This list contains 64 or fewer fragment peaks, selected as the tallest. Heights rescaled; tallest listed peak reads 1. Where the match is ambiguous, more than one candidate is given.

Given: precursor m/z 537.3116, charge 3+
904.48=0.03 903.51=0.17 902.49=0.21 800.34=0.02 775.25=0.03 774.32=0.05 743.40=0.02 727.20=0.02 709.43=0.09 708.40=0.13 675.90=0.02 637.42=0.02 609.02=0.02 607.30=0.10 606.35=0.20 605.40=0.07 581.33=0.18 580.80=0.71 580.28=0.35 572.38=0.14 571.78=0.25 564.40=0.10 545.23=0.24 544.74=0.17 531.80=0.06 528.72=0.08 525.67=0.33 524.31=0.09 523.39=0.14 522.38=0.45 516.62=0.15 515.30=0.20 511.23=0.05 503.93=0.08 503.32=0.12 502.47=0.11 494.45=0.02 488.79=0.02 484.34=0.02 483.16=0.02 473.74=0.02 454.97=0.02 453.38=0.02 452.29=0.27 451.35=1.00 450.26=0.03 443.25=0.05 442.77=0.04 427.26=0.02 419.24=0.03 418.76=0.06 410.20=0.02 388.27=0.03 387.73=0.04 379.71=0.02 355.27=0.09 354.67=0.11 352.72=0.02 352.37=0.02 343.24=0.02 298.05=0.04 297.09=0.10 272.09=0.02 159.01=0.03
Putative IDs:
#1 [TMTpro]-EATPAQWAK[TMTpro] | 98%
Formula: C61[13C]14H118N14[15N]4O20
Calculated mass: 1608.9121 Da
Error: +0.5 ppm
Intensity explained: 49%
Bond coverage: 5 of 8
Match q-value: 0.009
Taxon: Streptomyces formicae
Stretches of unproven order: E1-T3, P4-A5
Fragment ions: immonium W at 159.01 | b4-H2O++ at 343.24 | y3++ at 354.67 | b5++ at 387.73 | y4++ at 418.76 | b6-H2O++ at 442.77 | y1 at 451.35 | y1 M+1 at 452.29 | y2 at 522.38 | y2 M+1 at 523.39 | b8++ at 580.80 | b3 at 606.35 | b3 M+1 at 607.30 | y3 at 708.40 | b5 at 774.32 | b5 M+1 at 775.25 | b6 at 902.49

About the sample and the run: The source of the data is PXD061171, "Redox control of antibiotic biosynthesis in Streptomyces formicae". The biological source of the sample is Streptomyces formicae. Experimental condition: material: whole-cell biomass; medium: SFM agar; time: 5 days growth. Digestion was done with trypsin. Recorded with CID fragmentation (instrument: Orbitrap Eclipse). The fragment scans are low resolution (about ±0.5 m/z).